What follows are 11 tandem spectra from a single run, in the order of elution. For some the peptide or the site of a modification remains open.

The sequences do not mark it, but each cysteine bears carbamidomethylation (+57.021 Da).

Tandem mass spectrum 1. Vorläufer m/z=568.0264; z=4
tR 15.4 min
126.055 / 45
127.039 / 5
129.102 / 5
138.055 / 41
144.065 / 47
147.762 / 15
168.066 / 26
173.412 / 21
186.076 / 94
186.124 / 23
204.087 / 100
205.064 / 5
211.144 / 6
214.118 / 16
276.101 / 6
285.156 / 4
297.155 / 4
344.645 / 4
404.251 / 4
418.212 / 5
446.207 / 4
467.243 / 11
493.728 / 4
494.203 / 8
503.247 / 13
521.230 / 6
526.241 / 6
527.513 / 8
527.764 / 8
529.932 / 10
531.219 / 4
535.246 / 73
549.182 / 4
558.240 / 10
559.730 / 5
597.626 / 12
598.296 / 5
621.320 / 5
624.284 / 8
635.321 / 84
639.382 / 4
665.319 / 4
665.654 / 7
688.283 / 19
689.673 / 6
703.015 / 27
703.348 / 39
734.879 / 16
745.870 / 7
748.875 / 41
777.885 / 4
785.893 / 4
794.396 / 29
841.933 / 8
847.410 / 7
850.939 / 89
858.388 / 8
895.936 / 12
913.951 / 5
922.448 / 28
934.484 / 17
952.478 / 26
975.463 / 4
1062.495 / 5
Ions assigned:
404.251 → y3
975.463 → y8
1062.495 → y9
745.870 → y13^2
794.396 → y14^2
529.932 → y14^3
211.144 → b2
639.382 → b6
777.885 → b14^2
129.102 → y1-18
138.055 → HexNAc fragment oxonium
144.065 → HexNAc fragment oxonium
168.066 → HexNAc-2H2O oxonium
186.076 → HexNAc-H2O oxonium
204.087 → HexNAc oxonium
635.321 → Y1^3
850.939 → Y0^2
952.478 → Y1^2
297.155 → internal PAQ
Candidate peptides: {"IPAQTKSPEETDKEK + O-linked sugar of composition HexNAc2Hex1 (+568.212 Da) (site open)": 0.90}

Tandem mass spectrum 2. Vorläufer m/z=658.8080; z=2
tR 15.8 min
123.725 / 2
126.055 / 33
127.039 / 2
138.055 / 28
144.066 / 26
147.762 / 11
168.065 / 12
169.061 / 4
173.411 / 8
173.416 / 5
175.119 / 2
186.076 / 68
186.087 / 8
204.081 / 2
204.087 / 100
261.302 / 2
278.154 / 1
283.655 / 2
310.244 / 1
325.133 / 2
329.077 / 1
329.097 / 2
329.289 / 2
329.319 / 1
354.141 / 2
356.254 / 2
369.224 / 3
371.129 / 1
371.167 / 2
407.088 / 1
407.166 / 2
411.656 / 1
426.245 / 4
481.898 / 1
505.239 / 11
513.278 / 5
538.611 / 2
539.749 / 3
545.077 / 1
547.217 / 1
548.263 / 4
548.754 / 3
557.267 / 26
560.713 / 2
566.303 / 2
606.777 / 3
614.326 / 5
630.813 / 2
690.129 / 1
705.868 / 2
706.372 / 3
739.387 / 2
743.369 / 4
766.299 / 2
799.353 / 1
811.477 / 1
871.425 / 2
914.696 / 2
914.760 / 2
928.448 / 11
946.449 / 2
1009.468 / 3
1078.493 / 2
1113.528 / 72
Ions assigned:
175.119 → y1
369.224 → y3
426.245 → y4
513.278 → y5
614.326 → y6
743.369 → y7
871.425 → y8
928.448 → y9
186.087 → b2
371.167 → b4
169.061 → b2-17
354.141 → b4-17
138.055 → HexNAc fragment oxonium
144.066 → HexNAc fragment oxonium
168.065 → HexNAc-2H2O oxonium
186.076 → HexNAc-H2O oxonium
204.087 → HexNAc oxonium
557.267 → Y0^2
1113.528 → Y0
Candidate peptides: {"GQGQETSGPPR + O-linked sugar of composition HexNAc1 (+203.079 Da) (site open)": 0.90}

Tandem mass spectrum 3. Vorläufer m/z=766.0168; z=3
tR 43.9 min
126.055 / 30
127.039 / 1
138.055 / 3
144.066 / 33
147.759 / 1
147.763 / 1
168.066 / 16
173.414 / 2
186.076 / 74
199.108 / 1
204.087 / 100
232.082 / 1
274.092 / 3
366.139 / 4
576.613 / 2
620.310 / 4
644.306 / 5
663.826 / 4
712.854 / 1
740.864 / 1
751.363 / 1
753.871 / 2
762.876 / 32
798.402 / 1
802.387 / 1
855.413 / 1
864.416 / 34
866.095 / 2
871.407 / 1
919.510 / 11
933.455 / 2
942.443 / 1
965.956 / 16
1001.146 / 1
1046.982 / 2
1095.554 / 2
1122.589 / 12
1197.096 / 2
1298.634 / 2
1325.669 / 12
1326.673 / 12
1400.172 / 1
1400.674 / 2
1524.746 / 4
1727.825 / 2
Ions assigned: -
Candidate peptides: no peptide assigned

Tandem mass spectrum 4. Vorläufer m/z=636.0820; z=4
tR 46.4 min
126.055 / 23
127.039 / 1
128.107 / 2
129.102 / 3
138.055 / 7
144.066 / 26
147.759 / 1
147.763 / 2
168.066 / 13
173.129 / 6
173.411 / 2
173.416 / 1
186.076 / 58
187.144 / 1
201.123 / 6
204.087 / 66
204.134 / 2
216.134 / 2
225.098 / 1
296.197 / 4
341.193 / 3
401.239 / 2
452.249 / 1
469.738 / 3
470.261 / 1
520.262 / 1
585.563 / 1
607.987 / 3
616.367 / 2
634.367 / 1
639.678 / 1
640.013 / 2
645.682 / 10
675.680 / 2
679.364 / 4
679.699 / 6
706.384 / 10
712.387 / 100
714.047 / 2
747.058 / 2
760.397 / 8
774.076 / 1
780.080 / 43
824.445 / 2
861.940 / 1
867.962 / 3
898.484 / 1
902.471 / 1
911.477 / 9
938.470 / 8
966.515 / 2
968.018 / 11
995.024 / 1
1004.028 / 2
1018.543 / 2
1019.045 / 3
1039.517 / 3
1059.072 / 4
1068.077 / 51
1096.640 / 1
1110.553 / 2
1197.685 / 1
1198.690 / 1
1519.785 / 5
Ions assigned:
204.134 → y2
341.193 → y3
938.470 → y8
469.738 → y8^2
1039.517 → y9
520.262 → y9^2
1110.553 → y10
1519.785 → y14
760.397 → y14^2
824.445 → y15^2
867.962 → y16^2
911.477 → y17^2
607.987 → y17^3
968.018 → y18^2
645.682 → y18^3
1018.543 → y19^2
679.364 → y19^3
201.123 → b2
401.239 → b4
616.367 → b6
1096.640 → b11
1197.685 → b12
966.515 → b18^2
995.024 → b19^2
129.102 → y1-18
902.471 → y17-18^2
296.197 → b3-18
470.261 → b5-18
173.129 → a2
138.055 → HexNAc fragment oxonium
144.066 → HexNAc fragment oxonium
168.066 → HexNAc-2H2O oxonium
186.076 → HexNAc-H2O oxonium
204.087 → HexNAc oxonium
712.387 → Y0^3
780.080 → Y1^3
1068.077 → Y0^2
216.134 → internal SK
679.699 → y19^3+i
1019.045 → y19^2+i
1198.690 → b12+i
Candidate peptides: {"VTLSSKPQALATPNKEEHGK plus O-linked sugar of composition HexNAc2 (+406.159 Da), site not determined": 0.90}

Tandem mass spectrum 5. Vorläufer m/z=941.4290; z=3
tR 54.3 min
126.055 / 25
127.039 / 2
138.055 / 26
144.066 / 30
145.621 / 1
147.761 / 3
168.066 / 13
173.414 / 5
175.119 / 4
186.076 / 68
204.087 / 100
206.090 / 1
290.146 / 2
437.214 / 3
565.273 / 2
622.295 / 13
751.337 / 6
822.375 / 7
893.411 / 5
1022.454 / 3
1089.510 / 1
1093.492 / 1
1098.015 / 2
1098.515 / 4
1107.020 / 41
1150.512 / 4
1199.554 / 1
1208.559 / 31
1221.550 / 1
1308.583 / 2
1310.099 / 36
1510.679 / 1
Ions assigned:
175.119 → y1
290.146 → y2
437.214 → y3
565.273 → y4
622.295 → y5
751.337 → y6
822.375 → y7
893.411 → y8
1022.454 → y9
1093.492 → y10
1150.512 → y11
1221.550 → y12
1308.583 → y13
1510.679 → y15
138.055 → HexNAc fragment oxonium
144.066 → HexNAc fragment oxonium
168.066 → HexNAc-2H2O oxonium
186.076 → HexNAc-H2O oxonium
204.087 → HexNAc oxonium
1107.020 → Y0^2
1208.559 → Y1^2
Candidate peptides: {"KAEATTTTTSAGAEAAEGQFDR and O-linked sugar of composition HexNAc3 (+609.238 Da), position not fixed by the fragments": 0.90}

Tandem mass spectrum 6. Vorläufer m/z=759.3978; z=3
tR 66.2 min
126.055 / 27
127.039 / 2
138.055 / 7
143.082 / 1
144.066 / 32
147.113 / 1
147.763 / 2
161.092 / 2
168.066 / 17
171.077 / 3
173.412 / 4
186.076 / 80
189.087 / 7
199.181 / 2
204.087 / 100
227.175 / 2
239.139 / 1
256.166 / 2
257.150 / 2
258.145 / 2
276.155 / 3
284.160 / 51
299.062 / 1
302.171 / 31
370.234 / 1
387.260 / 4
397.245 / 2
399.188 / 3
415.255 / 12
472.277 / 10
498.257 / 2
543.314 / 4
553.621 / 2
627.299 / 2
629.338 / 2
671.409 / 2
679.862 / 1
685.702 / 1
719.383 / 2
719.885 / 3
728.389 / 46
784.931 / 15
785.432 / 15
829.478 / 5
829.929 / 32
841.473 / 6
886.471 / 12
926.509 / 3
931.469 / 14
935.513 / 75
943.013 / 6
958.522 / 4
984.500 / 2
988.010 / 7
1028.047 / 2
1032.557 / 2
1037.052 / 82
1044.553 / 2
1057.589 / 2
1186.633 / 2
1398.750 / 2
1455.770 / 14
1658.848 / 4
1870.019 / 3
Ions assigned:
147.113 → y1
276.155 → y2
472.277 → y4
543.314 → y5
671.409 → y6
829.478 → y8
958.522 → y9
1057.589 → y10
1186.633 → y11
629.338 → y12^2
679.862 → y13^2
1455.770 → y14
728.389 → y14^2
784.931 → y15^2
841.473 → y16^2
189.087 → b2
302.171 → b3
415.255 → b4
1398.750 → b14
258.145 → y2-18
719.383 → y14-18^2
171.077 → b2-18
284.160 → b3-18
397.245 → b4-18
161.092 → a2
387.260 → a4
138.055 → HexNAc fragment oxonium
144.066 → HexNAc fragment oxonium
168.066 → HexNAc-2H2O oxonium
186.076 → HexNAc-H2O oxonium
204.087 → HexNAc oxonium
935.513 → Y0^2
1037.052 → Y1^2
1870.019 → Y0
199.181 → internal IL-28
227.175 → internal IL
399.188 → internal PTAE
498.257 → internal PTAEV
627.299 → internal PTAEVE
719.885 → y14-18^2+i
785.432 → y15^2+i
Candidate peptides: {"STILPTAEVEGTKAPVEK and O-linked sugar of composition HexNAc2 (+406.159 Da), position not fixed by the fragments": 0.90}

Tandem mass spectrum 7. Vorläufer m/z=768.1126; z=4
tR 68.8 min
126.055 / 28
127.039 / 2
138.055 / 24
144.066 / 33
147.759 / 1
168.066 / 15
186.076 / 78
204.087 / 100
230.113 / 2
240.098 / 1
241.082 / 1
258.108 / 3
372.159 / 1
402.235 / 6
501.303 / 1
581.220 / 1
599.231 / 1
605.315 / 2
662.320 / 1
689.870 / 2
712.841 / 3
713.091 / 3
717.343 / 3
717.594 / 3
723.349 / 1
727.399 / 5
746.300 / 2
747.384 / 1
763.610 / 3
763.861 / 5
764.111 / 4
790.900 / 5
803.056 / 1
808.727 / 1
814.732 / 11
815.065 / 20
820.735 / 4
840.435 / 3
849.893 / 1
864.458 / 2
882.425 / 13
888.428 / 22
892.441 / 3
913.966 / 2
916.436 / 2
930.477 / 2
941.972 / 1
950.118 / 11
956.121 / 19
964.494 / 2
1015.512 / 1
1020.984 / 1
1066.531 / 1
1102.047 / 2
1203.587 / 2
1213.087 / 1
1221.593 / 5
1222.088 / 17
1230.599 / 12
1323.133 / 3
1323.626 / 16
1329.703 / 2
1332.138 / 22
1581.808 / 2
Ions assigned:
402.235 → y4
501.303 → y5
727.399 → y7
864.458 → y8
689.870 → y13^2
747.384 → y14^2
790.900 → y15^2
840.435 → y16^2
913.966 → y17^2
964.494 → y18^2
1102.047 → y21^2
258.108 → b2
240.098 → b2-18
241.082 → b2-17
1020.984 → b19-18^2
230.113 → a2
138.055 → HexNAc fragment oxonium
144.066 → HexNAc fragment oxonium
168.066 → HexNAc-2H2O oxonium
186.076 → HexNAc-H2O oxonium
204.087 → HexNAc oxonium
820.735 → Y0^3
888.428 → Y1^3
1230.599 → Y0^2
1332.138 → Y1^2
Candidate peptides: {"QESSTTFVSDGSLEKHPEVPSAK with O-linked sugar of composition HexNAc3 (+609.238 Da); the site is not settled": 0.90}

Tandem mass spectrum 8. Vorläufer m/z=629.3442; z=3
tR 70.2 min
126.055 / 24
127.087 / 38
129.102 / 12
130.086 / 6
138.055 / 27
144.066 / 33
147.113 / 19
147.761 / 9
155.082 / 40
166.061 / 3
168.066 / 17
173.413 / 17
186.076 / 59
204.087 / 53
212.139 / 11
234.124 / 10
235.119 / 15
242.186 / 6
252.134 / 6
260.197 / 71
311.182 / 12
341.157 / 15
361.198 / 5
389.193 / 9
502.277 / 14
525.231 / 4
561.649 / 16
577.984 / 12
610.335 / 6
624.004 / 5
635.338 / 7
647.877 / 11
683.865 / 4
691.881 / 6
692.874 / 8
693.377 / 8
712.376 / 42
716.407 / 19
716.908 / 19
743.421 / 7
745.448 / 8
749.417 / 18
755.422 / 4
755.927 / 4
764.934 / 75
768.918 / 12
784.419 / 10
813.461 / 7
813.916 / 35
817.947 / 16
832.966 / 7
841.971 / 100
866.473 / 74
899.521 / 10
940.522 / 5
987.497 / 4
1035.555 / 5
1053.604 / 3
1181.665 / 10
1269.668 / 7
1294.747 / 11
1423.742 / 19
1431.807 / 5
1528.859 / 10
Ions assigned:
147.113 → y1
260.197 → y2
784.419 → y7
940.522 → y8
1053.604 → y9
1181.665 → y10
1294.747 → y11
647.877 → y11^2
1431.807 → y12
716.407 → y12^2
1528.859 → y13
764.934 → y13^2
813.461 → y14^2
155.082 → b2
252.134 → b3
389.193 → b4
502.277 → b5
743.421 → b7
899.521 → b8
1423.742 → b13
712.376 → b13^2
768.918 → b14^2
129.102 → y1-18
130.086 → y1-17
242.186 → y2-18
755.927 → y13-18^2
234.124 → b3-18
127.087 → a2
361.198 → a4
138.055 → HexNAc fragment oxonium
144.066 → HexNAc fragment oxonium
168.066 → HexNAc-2H2O oxonium
186.076 → HexNAc-H2O oxonium
204.087 → HexNAc oxonium
561.649 → Y0^3
841.971 → Y0^2
235.119 → internal PH
525.231 → internal PPSQD
745.448 → internal PHLQIR
716.908 → y12^2+i
Candidate peptides: {"GPPHLQIRPPS(+203.08)QDLK": 0.90}
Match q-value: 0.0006

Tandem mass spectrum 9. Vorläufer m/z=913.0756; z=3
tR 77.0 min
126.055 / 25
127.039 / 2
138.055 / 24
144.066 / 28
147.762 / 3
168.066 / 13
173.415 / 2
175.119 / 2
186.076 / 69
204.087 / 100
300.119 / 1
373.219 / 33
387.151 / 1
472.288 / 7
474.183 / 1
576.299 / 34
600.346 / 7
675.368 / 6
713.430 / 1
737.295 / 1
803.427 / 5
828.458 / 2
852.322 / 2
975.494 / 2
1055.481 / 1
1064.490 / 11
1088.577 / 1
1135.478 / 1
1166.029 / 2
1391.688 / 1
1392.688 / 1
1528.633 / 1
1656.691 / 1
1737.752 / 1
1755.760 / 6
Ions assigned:
175.119 → y1
373.219 → y3
472.288 → y4
600.346 → y5
713.430 → y6
828.458 → y7
975.494 → y8
1088.577 → y9
1391.688 → y12
737.295 → b8
852.322 → b9
1528.633 → b15
1656.691 → b16
1755.760 → b17
300.119 → b3-18
387.151 → b4-18
474.183 → b5-18
1135.478 → b12-18
1737.752 → b17-18
138.055 → HexNAc fragment oxonium
144.066 → HexNAc fragment oxonium
168.066 → HexNAc-2H2O oxonium
186.076 → HexNAc-H2O oxonium
204.087 → HexNAc oxonium
1064.490 → Y0^2
1166.029 → Y1^2
1392.688 → y12+i
Candidate peptides: {"DTTSSSSADSTIM(+15.99)DIQVPTR, carrying O-linked sugar of composition HexNAc3 (+609.238 Da) at an undetermined site": 0.90}

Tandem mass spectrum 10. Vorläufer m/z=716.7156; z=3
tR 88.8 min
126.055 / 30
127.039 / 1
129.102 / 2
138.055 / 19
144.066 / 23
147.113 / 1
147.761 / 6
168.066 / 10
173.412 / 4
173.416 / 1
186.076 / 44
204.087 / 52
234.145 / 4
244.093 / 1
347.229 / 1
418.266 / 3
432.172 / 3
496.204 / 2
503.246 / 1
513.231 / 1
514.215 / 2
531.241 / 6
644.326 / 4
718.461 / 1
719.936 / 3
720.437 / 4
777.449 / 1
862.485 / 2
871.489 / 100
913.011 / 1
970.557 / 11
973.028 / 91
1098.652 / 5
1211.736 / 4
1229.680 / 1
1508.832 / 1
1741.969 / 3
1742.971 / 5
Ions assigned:
147.113 → y1
234.145 → y2
347.229 → y3
418.266 → y4
970.557 → y9
1098.652 → y10
1211.736 → y11
719.936 → y13^2
777.449 → y14^2
432.172 → b4
531.241 → b5
644.326 → b6
1508.832 → b14
129.102 → y1-18
513.231 → b5-18
514.215 → b5-17
503.246 → a5
138.055 → HexNAc fragment oxonium
144.066 → HexNAc fragment oxonium
168.066 → HexNAc-2H2O oxonium
186.076 → HexNAc-H2O oxonium
204.087 → HexNAc oxonium
871.489 → Y0^2
973.028 → Y1^2
1741.969 → Y0
244.093 → internal DQ
720.437 → y13^2+i
1742.971 → Y0+i
Candidate peptides: {"STDQVIKPVNLEALSK and O-linked sugar of composition HexNAc2 (+406.159 Da), position not fixed by the fragments": 0.90}

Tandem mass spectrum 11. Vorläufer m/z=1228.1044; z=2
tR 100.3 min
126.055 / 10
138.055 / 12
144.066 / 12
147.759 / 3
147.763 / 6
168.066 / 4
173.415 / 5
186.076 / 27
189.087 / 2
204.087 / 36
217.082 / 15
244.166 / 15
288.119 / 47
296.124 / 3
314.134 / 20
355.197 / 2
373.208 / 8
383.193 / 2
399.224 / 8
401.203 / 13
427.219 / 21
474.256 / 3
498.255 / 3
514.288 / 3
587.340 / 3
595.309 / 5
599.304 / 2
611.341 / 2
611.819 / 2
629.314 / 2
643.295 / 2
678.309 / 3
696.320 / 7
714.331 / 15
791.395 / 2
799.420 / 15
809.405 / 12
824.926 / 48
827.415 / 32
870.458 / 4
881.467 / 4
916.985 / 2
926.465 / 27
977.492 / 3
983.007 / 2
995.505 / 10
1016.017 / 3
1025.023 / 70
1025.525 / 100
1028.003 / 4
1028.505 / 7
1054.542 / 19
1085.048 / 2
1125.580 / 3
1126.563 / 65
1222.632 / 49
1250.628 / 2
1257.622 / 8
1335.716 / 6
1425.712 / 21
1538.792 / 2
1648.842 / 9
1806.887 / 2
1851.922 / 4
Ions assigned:
244.166 → y2
373.208 → y3
474.256 → y4
587.340 → y5
799.420 → y7
870.458 → y8
1054.542 → y10
1125.580 → y11
1222.632 → y12
611.819 → y12^2
1335.716 → y13
1648.842 → y16
824.926 → y16^2
881.467 → y17^2
916.985 → y18^2
217.082 → b2
288.119 → b3
401.203 → b4
498.255 → b5
599.304 → b6
714.331 → b7
827.415 → b8
995.505 → b10
1250.628 → b13
355.197 → y3-18
383.193 → b4-18
696.320 → b7-18
809.405 → b8-18
977.492 → b10-18
189.087 → a2
138.055 → HexNAc fragment oxonium
144.066 → HexNAc fragment oxonium
168.066 → HexNAc-2H2O oxonium
186.076 → HexNAc-H2O oxonium
204.087 → HexNAc oxonium
1025.023 → Y0^2
1126.563 → Y1^2
296.124 → internal PTD-18
314.134 → internal PTD
427.219 → internal LPTD
595.309 → internal PTDLPA
1025.525 → Y0^2+i
Candidate peptides: {"SEALPTDLPAPSAPDLTEPK + O-linked sugar of composition HexNAc2 (+406.159 Da) (site open)": 0.90}

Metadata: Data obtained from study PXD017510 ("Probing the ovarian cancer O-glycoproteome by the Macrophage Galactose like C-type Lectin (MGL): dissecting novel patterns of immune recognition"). Derived from Homo sapiens. Proteolysis was carried out with trypsin. The instrument was Orbitrap Fusion, and the fragmentation method was HCD.